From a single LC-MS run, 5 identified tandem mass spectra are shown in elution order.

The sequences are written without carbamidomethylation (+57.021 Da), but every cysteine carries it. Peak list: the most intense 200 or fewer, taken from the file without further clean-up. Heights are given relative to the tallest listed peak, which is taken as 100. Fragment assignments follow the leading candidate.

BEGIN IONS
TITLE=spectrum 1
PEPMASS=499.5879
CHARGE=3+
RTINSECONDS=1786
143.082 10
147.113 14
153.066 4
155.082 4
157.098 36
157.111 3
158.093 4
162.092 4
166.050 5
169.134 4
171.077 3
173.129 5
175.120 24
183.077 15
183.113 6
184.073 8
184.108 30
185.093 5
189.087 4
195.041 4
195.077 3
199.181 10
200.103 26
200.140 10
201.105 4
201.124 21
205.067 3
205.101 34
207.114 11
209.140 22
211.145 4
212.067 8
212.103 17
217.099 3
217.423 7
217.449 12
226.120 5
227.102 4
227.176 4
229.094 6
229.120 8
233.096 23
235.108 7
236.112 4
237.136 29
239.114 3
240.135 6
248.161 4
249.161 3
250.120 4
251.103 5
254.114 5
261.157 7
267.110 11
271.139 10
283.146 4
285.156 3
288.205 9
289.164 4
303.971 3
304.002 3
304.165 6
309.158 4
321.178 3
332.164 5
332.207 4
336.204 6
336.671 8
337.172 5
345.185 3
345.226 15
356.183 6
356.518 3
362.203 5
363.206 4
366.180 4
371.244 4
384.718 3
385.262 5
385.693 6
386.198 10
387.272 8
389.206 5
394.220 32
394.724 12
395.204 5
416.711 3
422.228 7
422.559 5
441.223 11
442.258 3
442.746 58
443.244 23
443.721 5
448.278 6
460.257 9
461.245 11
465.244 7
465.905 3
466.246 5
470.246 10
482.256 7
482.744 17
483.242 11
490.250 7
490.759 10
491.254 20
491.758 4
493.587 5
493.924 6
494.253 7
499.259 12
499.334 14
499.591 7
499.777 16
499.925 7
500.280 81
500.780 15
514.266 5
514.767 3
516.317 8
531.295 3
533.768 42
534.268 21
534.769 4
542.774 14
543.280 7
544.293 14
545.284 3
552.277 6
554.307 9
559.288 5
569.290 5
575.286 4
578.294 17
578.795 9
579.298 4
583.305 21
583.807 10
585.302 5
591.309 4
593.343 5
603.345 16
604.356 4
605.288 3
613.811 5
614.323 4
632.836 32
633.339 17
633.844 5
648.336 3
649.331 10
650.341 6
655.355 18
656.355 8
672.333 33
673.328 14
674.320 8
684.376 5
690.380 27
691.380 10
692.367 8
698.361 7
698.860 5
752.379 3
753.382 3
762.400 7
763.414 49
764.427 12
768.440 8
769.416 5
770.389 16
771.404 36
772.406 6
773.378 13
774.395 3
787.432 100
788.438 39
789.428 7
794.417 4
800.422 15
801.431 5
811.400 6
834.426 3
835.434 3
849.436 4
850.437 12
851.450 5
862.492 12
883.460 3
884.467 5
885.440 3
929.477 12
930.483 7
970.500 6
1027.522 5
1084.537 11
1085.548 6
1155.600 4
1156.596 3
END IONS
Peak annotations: 175.120 [y1], 304.165 [y2], 441.223 [y3], 554.307 [y4], 655.355 [y5], 768.440 [y6], 883.460 [y7], 970.500 [y8], 1027.522 [y9], 514.266 [y9^2+], 1084.537 [y10], 542.774 [y10^2+], 578.294 [y11^2+], 613.811 [y12^2+], 649.331 [y13^2+], 200.103 [b2], 271.139 [b3], 158.093 [y1-17], 533.768 [y10-18^2+], 569.290 [y11-18^2+], 183.077 [b2-17], 254.114 [b3-17], 395.204 [b5-18], 493.587 [prec-18^3+], 499.591 [prec^3+], 201.105 [b2 isotope], 493.924 [prec-18^3+ isotope], 499.925 [prec^3+ isotope], 514.767 [y9^2+ isotope], 534.268 [y10-18^2+ isotope], 534.769 [y10-18^2+ 2nd isotope], 543.280 [y10^2+ isotope], 578.795 [y11^2+ isotope], 579.298 [y11^2+ 2nd isotope], 656.355 [y5 isotope], 1085.548 [y10 isotope]
Peptide: AQAAAGGSDLTLHER
Reliability: 99%
Mods: none | Intensity explained: 17% | Organism: Bos taurus | Observed mass: 1495.742 Da | Order not shown by the fragments: A1-Q2
Another precursor seems to contribute: HVLSDLSTK (2+), giving 147.113 [y1], 237.136 [b2], 248.161 [y2], 448.278 [y4], 552.277 [b5], 650.341 [y6], 862.492 [y8]

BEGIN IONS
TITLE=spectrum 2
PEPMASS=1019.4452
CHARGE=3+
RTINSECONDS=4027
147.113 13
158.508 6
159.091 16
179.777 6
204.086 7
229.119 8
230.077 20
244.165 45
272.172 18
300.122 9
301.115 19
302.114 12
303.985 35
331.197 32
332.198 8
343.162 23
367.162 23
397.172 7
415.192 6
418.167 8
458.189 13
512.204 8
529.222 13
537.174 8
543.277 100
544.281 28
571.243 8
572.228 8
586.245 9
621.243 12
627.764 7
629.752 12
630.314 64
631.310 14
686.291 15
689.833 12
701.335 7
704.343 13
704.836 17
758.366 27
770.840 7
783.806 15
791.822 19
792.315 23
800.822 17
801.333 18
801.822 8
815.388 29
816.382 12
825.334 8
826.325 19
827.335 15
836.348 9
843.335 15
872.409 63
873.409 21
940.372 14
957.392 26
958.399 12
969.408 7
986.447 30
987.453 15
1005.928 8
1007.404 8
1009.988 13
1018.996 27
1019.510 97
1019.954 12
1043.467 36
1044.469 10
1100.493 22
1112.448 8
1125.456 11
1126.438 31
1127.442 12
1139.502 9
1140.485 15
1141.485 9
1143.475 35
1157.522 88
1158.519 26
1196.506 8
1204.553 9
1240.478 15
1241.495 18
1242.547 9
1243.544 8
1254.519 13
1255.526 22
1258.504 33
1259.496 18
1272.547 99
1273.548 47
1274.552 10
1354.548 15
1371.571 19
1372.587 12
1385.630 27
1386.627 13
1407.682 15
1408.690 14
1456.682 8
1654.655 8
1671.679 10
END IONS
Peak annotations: 147.113 [y1], 244.165 [y2], 331.197 [y3], 543.277 [y5], 630.314 [y6], 701.335 [y7], 758.366 [y8], 815.388 [y9], 872.409 [y10], 986.447 [y11], 1043.467 [y12], 1100.493 [y13], 1157.522 [y14], 1272.547 [y15], 1385.630 [y16], 1456.682 [y17], 843.335 [b8], 957.392 [b9], 1143.475 [b10], 1258.504 [b11], 1371.571 [b12], 1671.679 [b15], 969.408 [y11-17], 1139.502 [y14-18], 1140.485 [y14-17], 1254.519 [y15-18], 1255.526 [y15-17], 627.764 [y15-18^2+], 367.162 [b4-17], 825.334 [b8-18], 826.325 [b8-17], 940.372 [b9-17], 1125.456 [b10-18], 1126.438 [b10-17], 1240.478 [b11-18], 1241.495 [b11-17], 1354.548 [b12-17], 1654.655 [b15-17], 229.119 [DL internal], 230.077 [ND internal], 301.115 [NDA internal], 302.114 [WD internal], 343.162 [DLN internal], 397.172 [PDSP internal], 458.189 [DLND internal], 586.245 [PGTSEN internal], 159.091 [Imm-W], 332.198 [y3 isotope], 544.281 [y5 isotope], 827.335 [b8-17 isotope], 873.409 [y10 isotope], 958.399 [b9 isotope], 987.453 [y11 isotope], 1044.469 [y12 isotope], 1127.442 [b10-17 isotope], 1141.485 [y14-17 isotope], 1158.519 [y14 isotope], 1259.496 [b11 isotope], 1273.548 [y15 isotope], 1274.552 [y15 2nd isotope], 1386.627 [y16 isotope]
Peptide: QPGTSENENWDLNDALDGGGNGGGASPDSPK
Reliability: 99%
Mods: none | Intensity explained: 70% | Organism: Bos taurus | Observed mass: 3055.314 Da | Order not shown by the fragments: Q1-E8, N13-D14, P27-D28

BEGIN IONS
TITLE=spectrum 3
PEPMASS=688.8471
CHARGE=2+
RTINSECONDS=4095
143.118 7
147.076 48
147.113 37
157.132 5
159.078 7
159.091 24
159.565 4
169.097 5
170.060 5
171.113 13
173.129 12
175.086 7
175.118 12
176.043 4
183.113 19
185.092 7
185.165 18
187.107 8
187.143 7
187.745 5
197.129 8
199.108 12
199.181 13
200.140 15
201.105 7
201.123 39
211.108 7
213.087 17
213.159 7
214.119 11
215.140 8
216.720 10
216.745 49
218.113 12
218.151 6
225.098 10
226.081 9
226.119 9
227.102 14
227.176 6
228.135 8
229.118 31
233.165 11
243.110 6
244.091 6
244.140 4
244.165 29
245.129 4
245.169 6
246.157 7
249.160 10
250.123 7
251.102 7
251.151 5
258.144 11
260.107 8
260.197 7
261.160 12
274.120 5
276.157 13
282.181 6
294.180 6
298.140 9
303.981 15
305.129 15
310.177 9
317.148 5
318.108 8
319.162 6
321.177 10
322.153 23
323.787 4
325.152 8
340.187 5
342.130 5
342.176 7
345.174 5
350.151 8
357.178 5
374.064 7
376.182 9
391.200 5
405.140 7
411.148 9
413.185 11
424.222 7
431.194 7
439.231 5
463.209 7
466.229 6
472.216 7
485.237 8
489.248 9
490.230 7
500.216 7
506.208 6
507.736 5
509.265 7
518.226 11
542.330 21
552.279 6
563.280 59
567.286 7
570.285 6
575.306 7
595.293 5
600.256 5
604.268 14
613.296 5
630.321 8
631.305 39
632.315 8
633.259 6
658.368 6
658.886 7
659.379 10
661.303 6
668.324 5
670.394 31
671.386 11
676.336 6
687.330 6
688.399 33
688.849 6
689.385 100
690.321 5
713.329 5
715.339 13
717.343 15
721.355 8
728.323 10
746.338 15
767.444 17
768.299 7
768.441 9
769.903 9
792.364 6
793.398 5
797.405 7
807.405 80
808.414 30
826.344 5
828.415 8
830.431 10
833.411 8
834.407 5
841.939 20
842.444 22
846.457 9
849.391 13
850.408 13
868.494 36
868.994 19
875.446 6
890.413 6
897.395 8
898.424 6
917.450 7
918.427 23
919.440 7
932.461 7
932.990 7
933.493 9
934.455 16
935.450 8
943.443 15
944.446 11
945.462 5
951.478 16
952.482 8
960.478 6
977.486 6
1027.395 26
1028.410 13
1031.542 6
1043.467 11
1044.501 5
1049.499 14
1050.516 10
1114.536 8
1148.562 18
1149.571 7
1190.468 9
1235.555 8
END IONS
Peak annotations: 147.113 [y1], 319.162 [y3], 466.229 [y4], 563.280 [y5], 807.405 [y7], 1049.499 [y9], 1148.562 [y10], 229.118 [b2], 570.285 [b5], 917.450 [y8-18], 918.427 [y8-17], 211.108 [b2-18], 310.177 [b3-18], 424.222 [b4-18], 552.279 [b5-18], 201.123 [a2], 342.176 [VNQ internal], 439.231 [VNQP internal], 489.248 [PFPF internal], 808.414 [y7 isotope], 1149.571 [y10 isotope]
Peptide: EVVNQPFPFGDK
Reliability: 90%
Mods: none | Intensity explained: 19% | Organism: Bos taurus | Observed mass: 1375.680 Da | Order not shown by the fragments: E1-V2, N4-Q5, P6-F7, G10-D11

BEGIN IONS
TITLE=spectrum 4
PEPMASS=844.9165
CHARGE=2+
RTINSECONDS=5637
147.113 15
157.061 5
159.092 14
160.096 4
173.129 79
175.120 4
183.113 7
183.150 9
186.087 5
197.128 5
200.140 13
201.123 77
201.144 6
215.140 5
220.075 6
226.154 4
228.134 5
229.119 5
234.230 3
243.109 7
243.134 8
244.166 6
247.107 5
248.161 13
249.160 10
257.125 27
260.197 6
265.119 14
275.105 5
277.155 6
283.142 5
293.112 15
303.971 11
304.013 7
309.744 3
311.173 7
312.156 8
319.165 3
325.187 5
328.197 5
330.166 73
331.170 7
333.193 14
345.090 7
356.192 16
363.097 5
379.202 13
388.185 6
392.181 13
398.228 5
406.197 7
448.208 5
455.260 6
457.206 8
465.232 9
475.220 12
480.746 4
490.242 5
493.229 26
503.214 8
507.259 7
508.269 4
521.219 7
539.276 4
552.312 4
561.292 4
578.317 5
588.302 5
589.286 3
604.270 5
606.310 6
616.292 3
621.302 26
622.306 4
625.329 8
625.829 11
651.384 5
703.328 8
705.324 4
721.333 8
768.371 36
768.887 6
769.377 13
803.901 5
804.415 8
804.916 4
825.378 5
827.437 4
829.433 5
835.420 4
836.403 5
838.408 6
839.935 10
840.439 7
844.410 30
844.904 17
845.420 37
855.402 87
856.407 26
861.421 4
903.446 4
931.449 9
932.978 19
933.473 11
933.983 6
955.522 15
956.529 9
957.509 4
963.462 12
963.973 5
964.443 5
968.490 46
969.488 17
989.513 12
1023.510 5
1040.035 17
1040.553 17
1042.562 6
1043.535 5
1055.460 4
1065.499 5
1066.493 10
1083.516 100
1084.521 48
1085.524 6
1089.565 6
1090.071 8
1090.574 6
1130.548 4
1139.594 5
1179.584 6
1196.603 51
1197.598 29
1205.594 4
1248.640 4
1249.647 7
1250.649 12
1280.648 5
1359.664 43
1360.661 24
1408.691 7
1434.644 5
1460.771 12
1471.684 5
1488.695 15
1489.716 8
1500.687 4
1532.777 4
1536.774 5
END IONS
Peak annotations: 147.113 [y1], 248.161 [y2], 379.202 [y3], 507.259 [y4], 621.302 [y5], 768.371 [y6], 855.402 [y7], 968.490 [y8], 1083.516 [y9], 1196.603 [y10], 1359.664 [y11], 1488.695 [y12], 201.123 [b2], 330.166 [b3], 493.229 [b4], 606.310 [b5], 721.333 [b6], 604.270 [y5-17], 1065.499 [y9-18], 1066.493 [y9-17], 1179.584 [y10-17], 1471.684 [y12-17], 183.113 [b2-18], 312.156 [b3-18], 475.220 [b4-18], 588.302 [b5-18], 703.328 [b6-18], 903.446 [b8-18], 173.129 [a2], 465.232 [a4], 578.317 [a5], 836.403 [prec-17^2+], 215.140 [LE-28 internal], 229.119 [LD internal], 243.109 [NQ internal], 243.134 [LE internal], 249.160 [YL-28 internal], 265.119 [EY-28 internal], 275.105 [EY-18 internal], 277.155 [YL internal], 293.112 [EY internal], 388.185 [LEY-18 internal], 392.181 [YLD internal], 406.197 [LEY internal], 521.219 [FNQM internal], 331.170 [b3 isotope], 622.306 [y5 isotope], 769.377 [y6 isotope], 856.407 [y7 isotope], 969.488 [y8 isotope], 1084.521 [y9 isotope], 1085.524 [y9 2nd isotope], 1197.598 [y10 isotope], 1360.661 [y11 isotope]
Peptide: SLEYLDLSFNQMTK
Reliability: 99%
Mods: none | Intensity explained: 60% | Organism: Bos taurus | Observed mass: 1687.818 Da | Order not shown by the fragments: S1-L2
Another precursor seems to contribute: AGQVVTIWAAGAGATHSPPTDLVWK (3+), giving 257.125 [b3], 333.193 [y2], 356.192 [b4], 455.260 [b5], 955.522 [y8], 1042.562 [y9], 1536.774 [y15]

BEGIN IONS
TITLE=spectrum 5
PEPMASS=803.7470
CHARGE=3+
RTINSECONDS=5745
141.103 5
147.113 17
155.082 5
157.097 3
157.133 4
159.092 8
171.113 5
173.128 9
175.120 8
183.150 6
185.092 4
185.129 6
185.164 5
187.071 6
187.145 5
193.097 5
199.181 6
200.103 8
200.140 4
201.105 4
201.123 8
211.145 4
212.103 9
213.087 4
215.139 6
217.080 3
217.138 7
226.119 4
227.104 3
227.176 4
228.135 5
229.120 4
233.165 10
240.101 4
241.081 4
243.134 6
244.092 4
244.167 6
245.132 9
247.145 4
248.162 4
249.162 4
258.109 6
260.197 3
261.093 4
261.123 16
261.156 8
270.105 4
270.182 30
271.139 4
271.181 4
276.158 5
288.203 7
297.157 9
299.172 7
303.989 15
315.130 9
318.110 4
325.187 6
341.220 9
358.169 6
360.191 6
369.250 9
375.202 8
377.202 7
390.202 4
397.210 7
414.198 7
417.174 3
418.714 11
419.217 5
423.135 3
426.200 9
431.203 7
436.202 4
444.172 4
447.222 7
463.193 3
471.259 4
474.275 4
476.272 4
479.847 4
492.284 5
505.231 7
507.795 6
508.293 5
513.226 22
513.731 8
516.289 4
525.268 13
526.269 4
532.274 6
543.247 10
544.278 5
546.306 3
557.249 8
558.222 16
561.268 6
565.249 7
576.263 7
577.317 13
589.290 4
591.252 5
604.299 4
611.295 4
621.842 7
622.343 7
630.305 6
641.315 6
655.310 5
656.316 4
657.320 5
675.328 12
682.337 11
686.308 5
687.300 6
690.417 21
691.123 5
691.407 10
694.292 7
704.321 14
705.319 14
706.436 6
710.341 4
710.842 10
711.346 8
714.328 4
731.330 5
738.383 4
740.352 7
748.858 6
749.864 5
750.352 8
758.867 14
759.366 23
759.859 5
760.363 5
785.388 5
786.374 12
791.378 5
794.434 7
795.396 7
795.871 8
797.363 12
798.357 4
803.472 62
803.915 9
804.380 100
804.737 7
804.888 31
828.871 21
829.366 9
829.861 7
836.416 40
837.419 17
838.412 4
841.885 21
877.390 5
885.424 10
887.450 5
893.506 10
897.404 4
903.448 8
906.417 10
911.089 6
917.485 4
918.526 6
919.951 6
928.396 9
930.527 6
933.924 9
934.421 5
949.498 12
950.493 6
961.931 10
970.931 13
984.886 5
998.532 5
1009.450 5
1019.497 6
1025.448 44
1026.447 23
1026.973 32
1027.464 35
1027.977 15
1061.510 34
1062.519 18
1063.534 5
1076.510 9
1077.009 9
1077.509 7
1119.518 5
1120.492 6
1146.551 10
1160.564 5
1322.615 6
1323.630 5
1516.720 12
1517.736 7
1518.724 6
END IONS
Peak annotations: 175.120 [y1], 682.337 [y5], 797.363 [y6], 928.396 [y7], 1025.448 [y8], 513.226 [y8^2+], 1322.615 [y11], 710.341 [y12^2+], 1516.720 [y13], 758.867 [y13^2+], 157.097 [b2], 270.182 [b3], 369.250 [b4], 794.434 [b8], 893.506 [b9], 750.352 [y13-17^2+], 1061.510 [y19-18^2+], 297.157 [PAQ internal], 426.200 [PAQE internal], 492.284 [PPPTV internal], 525.268 [PAQEV internal], 526.269 [PTVPM internal], 159.092 [Imm-W], 513.731 [y8^2+ isotope], 759.366 [y13^2+ isotope], 1026.447 [y8 isotope], 1323.630 [y11 isotope], 1517.736 [y13 isotope]
Peptide: GVIVPAQEVPPPTVPMDYSWAR
Reliability: 90%
Mods: none | Intensity explained: 20% | Organism: Bos taurus | Observed mass: 2408.219 Da | Order not shown by the fragments: G1-V2, P5-E8, P12-V14, Y18-A21
Another precursor seems to contribute: DCFIVYQGHHGDVGAPIADVILPGAAYTEK (4+), giving 147.113 [y1], 377.202 [y3], 423.135 [b3], 836.416 [y8], 949.498 [y9], 1120.492 [b9]

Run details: Organism: Bos taurus. Experimental condition: material: testes parenchyma. Protein cleavage by trypsin. Peptides were fragmented with HCD and the spectra were recorded on Q Exactive.